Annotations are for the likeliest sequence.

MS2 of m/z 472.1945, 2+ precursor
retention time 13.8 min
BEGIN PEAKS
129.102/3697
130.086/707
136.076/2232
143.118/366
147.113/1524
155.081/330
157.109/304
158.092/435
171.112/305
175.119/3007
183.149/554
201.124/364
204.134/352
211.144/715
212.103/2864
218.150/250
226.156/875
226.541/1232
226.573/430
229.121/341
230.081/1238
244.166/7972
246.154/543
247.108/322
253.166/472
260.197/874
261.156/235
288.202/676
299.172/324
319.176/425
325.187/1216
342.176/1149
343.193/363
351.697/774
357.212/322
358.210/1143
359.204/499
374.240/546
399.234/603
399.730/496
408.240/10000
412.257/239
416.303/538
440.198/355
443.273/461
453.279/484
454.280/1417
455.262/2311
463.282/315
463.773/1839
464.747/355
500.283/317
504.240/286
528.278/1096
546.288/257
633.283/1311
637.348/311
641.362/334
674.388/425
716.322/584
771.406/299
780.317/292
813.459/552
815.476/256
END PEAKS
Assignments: 175.119: y1; 246.154: y2; 504.240: y4; 633.283: y5; 780.317: y6; 157.109: y1-H2O; 158.092: y1-NH3; 716.322: y6-CH4SO; 247.108: b2-CH4SO; 440.198: parent-CH4SO++; 136.076: imm. Y
Suggested sequence: YM[Oxidation]EEEAR
Probability: 85%
Next best: something unlisted (confidence 15%)
PTMs: oxidation on M2
Elemental formula: C38H58N10O16S
Calculated monoisotopic mass: 942.3753 Da
Matched intensity: 15%
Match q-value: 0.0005
Source protein: Carbohydrate ABC transporter substrate-binding protein, CUT1 family (Ferpe_0504, H9UAU9)
Position in protein: 242-248
Observed mass: 942.374 Da
Termini: one end was not made by the enzyme

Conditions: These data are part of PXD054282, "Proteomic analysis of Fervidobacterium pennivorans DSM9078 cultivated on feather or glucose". Biological source: Fervidobacterium pennivorans DSM 9078. Sample conditions: strain: DSM 9078; genome: CP003260. Proteolysis: trypsin. Data acquired on Orbitrap Exploris 480.